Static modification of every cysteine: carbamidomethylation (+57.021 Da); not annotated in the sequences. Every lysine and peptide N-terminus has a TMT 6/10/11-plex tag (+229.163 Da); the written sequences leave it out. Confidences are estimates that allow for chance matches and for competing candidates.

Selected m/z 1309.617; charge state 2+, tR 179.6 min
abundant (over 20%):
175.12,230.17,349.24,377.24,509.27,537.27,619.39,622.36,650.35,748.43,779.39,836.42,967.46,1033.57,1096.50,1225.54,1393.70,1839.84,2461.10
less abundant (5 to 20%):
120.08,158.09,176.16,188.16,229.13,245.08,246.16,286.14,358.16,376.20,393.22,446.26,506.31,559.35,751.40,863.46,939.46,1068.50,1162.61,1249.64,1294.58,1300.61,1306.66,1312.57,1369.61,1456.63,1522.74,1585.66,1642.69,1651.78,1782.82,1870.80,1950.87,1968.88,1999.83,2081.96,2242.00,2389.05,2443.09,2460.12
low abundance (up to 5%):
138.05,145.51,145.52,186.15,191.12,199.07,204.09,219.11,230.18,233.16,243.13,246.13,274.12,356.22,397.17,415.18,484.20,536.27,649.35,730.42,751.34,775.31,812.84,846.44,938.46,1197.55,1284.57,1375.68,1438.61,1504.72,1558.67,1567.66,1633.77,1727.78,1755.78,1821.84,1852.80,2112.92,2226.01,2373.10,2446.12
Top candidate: FCLEGMEESGSEGLDELIFAR (99%)
Mods: only the fixed ones | Formula: C110[13C]4H177N26[15N]O39S2 | Matched intensity: 90% | Bond coverage: 20 of 20 | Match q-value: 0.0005 | Source protein: Cytosolic non-specific dipeptidase (CNDP2, Q96KP4) | Location: 160-180
Interpreted peaks: 120.08 (imm. F), 158.09 (y1-NH3), 175.12 (y1), 191.12 (internal FA-CO), 219.11 (internal FA), 229.13 (y2-NH3), 230.17 (intact tag), 243.13 (internal LE), 245.08 (internal DE), 246.13 (internal CL-CO), 246.16 (y2), 274.12 (internal CL), 286.14 (internal GLD), 349.24 (a1), 356.22 (internal ELI), 358.16 (internal LDE), 376.20 (y3-NH3), 377.24 (b1), 393.22 (y3), 415.18 (internal EGLD), 506.31 (y4), 509.27 (a2), 537.27 (b2), 619.39 (y5), 622.36 (a3), 650.35 (b3), 730.42 (y6-H2O), 748.43 (y6), 751.40 (a4), 779.39 (b4), 836.42 (b5), 846.44 (y7-NH3), 863.46 (y7), 939.46 (a6), 967.46 (b6), 1033.57 (y9), 1096.50 (b7), 1162.61 (y10), 1197.55 (a8), 1225.54 (b8), 1249.64 (y11), 1284.57 (a9), 1300.61 (parent-H2O²⁺), 1306.66 (y12), 1312.57 (b9), 1369.61 (b10), 1375.68 (y13-H2O), 1393.70 (y13), 1438.61 (b11-H2O), 1456.63 (b11), 1504.72 (y14-H2O), 1522.74 (y14), 1567.66 (b12-H2O), 1585.66 (b12), 1633.77 (y15-H2O), 1642.69 (b13), 1651.78 (y15), 1727.78 (a14), 1755.78 (b14), 1782.82 (y16), 1821.84 (y17-H2O), 1839.84 (y17), 1852.80 (b15-H2O), 1870.80 (b15), 1950.87 (y18-H2O), 1968.88 (y18), 1999.83 (b16), 2081.96 (y19), 2112.92 (b17), 2226.01 (b18), 2242.00 (y20), 2373.10 (b19)

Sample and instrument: Biological source: Homo sapiens. Sample details: material: lung tissue; clinical group: never-smoker lung adenocarcinoma without EGFR or ALK alteration; extract: tryptic peptides, high-pH reversed-phase fraction, global proteome; fraction: 7. Digested with trypsin. Instrument = Q Exactive; fragmentation = HCD.